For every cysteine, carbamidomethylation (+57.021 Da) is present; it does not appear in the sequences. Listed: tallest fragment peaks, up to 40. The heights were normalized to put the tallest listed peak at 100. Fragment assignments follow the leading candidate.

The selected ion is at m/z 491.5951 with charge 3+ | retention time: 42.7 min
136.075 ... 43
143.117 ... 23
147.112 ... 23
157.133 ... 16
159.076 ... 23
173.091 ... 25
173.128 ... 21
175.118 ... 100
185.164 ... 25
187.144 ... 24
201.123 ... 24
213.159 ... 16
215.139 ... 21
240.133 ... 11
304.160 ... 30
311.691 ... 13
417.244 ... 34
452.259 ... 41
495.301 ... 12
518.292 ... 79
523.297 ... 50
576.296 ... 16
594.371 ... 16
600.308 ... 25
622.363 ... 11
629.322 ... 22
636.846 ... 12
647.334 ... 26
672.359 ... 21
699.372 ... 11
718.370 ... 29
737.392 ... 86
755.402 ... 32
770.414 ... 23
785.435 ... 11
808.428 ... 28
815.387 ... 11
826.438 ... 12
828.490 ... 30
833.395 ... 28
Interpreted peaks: 173.091 a2, 175.118 y1, 187.144 internal-TL-CO, 215.139 internal-TL, 304.160 y2, 417.244 y3, 452.259 b4-H2O, 518.292 y4, 523.297 b5-H2O, 622.363 b6-H2O, 629.322 y5-H2O, 636.846 y11^2+, 647.334 y5, 672.359 y12^2+, 718.370 y6, 737.392 b7-H2O, 755.402 b7, 808.428 b8-H2O, 815.387 y7-H2O, 826.438 b8, 833.395 y7
Rank 1: EALRAVDAETLER (0.99)
PTMs: none
Formula: C61H105N19O23
Intensity explained: 65%
Cleavages seen: 9 of 12
Precursor neutral mass: 1471.763 Da

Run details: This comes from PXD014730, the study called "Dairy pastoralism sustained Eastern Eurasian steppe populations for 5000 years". Conditions of this sample: organism: Homo sapiens (ancient); material: dental calculus; extract: demineralized, SP3 protein extraction. The protease used was trypsin. Instrument | Q Exactive.